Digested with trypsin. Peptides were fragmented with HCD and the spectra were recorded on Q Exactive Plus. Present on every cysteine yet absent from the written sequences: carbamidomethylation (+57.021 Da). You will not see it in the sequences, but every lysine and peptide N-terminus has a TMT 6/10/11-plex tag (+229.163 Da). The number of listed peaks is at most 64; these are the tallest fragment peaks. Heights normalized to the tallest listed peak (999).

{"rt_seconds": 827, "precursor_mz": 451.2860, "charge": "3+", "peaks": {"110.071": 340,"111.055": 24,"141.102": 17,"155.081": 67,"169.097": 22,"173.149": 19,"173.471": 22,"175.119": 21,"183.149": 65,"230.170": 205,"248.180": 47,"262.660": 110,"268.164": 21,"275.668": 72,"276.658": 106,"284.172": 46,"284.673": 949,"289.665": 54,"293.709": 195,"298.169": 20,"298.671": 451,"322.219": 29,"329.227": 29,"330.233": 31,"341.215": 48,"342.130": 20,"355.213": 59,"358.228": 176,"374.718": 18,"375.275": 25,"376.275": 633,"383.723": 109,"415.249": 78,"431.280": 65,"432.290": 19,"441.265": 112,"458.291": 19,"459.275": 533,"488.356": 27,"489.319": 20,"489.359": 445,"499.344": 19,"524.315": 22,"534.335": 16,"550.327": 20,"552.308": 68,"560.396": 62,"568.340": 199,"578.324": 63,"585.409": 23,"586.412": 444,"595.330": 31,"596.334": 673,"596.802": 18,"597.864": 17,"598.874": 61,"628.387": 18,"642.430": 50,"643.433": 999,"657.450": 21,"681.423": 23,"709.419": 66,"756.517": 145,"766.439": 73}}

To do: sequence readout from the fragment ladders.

The precursor at m/z 451.2860 with charge 3+ has a neutral mass of 1350.836 Da.

Take water plus a proton (19.018) as the start and read the y series from the C-terminus:
y1 376.275: +357.257 = K(+229.16)
y2 489.359: +113.084 = L/I
y3 586.412: +97.053 = P
y4 643.433: +57.021 = G
y5 756.517: +113.084 = L/I
Intact peptide (MH+) less the final y ion: 595.33 = a gap that this step does not resolve

From the N-terminus, the b series, with one proton (1.007) as its origin:
b1 358.228: +357.221 = Q with the terminal +229.16
b2 459.275: +101.047 = T
b3 596.334: +137.059 = H
b4 709.419: +113.085 = L/I
b5 766.439: +57.020 = G
From the last b ion to the whole peptide (MH+, less water): 567.39 = a gap that this step does not resolve

The matching peptide is QTHLGPLK; 1350.839 Da is its calculated mass. The mass differences alone cannot distinguish L from I.

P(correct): 0.99
Fragment assignments:
mz,ion
110.071,imm H
155.081,internal-GP
230.170,cleaved tag
268.164,internal-LGP
289.665,b3-H2O(2+)
293.709,y3(2+)
298.671,b3(2+)
322.219,y4(2+)
330.233,a1
355.213,b4(2+)
358.228,b1
374.718,b5-H2O(2+)
376.275,y1
383.723,b5(2+)
431.280,a2
441.265,b2-H2O
459.275,b2
489.359,y2
568.340,a3
578.324,b3-H2O
586.412,y3
596.334,b3
643.433,y4
681.423,a4
709.419,b4
756.517,y5
766.439,b5